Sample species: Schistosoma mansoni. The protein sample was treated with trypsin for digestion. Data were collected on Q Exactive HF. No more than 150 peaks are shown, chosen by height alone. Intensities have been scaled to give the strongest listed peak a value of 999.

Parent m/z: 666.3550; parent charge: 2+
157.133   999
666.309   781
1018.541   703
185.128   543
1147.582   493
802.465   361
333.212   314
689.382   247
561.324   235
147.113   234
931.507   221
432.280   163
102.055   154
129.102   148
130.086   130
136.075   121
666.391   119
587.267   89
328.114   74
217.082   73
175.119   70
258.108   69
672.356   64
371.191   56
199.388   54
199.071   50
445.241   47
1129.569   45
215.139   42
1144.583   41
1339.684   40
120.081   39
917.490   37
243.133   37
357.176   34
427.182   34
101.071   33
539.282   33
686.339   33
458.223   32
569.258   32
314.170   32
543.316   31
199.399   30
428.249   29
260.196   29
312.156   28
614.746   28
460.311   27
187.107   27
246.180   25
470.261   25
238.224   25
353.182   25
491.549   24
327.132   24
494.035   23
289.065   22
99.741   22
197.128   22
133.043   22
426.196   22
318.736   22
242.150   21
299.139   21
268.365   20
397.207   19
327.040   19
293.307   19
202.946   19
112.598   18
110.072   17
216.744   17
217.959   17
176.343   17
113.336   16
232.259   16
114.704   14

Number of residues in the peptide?
The peptide has 12 residues.

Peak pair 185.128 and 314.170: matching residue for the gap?
Here the gap is 129.042, a match for glutamate (E) with its residue mass of 129.043.

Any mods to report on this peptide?
Affirmative: deamidation on Q5.

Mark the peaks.
147.11 -> y1 | 246.18 -> y2 | 333.21 -> y3 | 432.28 -> y4 | 561.32 -> y5 | 689.38 -> y6 | 802.47 -> y7 | 931.51 -> y8 | 1018.54 -> y9 | 1147.58 -> y10 | 185.13 -> b2 | 314.17 -> b3 | 129.10 -> y1-H2O | 130.09 -> y1-NH3 | 543.32 -> y5-H2O | 672.36 -> y6-NH3 | 1129.57 -> y10-H2O | 157.13 -> a2 | 187.11 -> int(VS) | 199.07 -> int(ES-H2O) | 215.14 -> int(LE-CO) | 217.08 -> int(ES) | 242.15 -> int(LQ) | 243.13 -> int(LE) | 258.11 -> int(QE) | 357.18 -> int(QEV) | 371.19 -> int(Q(+0.98)LQ) | 458.22 -> int(SQ(+0.98)LQ) | 470.26 -> int(LQEV) | 101.07 -> imm(Q) | 102.06 -> imm(E)

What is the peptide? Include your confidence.
ALESQ(+0.98)LQEVSVK
Conf.: almost certain, 99%

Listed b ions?
b2 and b3.

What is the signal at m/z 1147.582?
Identity of m/z 1147.582: y10 - the last 10 residues (ESQLQEVSVK), charge 1+.

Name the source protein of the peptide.
Paramyosin (A0A3Q0KIP4), residues 1237 to 1248; the same sequence is also encoded elsewhere (other genes: 3).